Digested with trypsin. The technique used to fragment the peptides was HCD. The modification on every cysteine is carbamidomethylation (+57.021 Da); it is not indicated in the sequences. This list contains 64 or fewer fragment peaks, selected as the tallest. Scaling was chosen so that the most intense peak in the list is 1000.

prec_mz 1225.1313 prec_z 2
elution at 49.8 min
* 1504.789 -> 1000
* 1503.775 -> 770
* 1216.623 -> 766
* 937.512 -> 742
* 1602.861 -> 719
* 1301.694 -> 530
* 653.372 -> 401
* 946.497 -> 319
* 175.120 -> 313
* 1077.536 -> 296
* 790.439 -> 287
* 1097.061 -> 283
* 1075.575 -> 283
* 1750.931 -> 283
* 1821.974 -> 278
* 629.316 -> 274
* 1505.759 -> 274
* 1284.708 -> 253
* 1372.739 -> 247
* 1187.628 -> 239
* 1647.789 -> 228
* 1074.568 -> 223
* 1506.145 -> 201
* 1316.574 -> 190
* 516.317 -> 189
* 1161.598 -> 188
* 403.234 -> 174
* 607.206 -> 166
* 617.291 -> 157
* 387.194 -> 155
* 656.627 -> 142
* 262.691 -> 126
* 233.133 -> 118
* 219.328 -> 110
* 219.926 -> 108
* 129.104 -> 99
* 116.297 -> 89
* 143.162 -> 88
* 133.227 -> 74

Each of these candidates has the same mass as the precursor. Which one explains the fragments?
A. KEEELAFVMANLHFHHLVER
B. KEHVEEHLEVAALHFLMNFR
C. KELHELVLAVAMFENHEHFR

A, sequence KEEELAFVMANLHFHHLVER.

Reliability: very high
Ion assignments: 175.120 (y1); 403.234 (y3); 516.317 (y4); 653.372 (y5); 790.439 (y6); 937.512 (y7); 1074.568 (y8); 1301.694 (y10); 1372.739 (y11); 1503.775 (y12); 1602.861 (y13); 387.194 (b3); 629.316 (b5); 946.497 (b8); 1077.536 (b9); 1216.623 (parent-NH3^2+); 1075.575 (y8 M+1); 1504.789 (y12 M+1)